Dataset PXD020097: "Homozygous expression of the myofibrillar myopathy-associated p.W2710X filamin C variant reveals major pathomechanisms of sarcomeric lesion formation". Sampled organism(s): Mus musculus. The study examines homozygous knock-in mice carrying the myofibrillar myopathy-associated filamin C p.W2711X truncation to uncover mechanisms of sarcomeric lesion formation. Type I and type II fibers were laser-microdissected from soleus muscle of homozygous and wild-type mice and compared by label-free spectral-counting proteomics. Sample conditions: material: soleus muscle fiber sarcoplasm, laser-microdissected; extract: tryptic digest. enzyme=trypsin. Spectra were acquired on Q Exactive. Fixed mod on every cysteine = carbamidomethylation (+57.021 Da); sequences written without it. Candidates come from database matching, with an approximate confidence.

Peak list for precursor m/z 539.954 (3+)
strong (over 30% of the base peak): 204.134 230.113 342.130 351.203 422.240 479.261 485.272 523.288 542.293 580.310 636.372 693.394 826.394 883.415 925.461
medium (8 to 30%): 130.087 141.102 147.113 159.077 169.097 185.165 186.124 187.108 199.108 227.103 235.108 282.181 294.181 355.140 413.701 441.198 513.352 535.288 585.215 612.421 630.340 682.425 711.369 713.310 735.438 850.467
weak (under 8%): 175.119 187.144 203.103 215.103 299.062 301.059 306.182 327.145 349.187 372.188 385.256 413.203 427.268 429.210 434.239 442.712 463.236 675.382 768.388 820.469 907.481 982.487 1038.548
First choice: no peptide assigned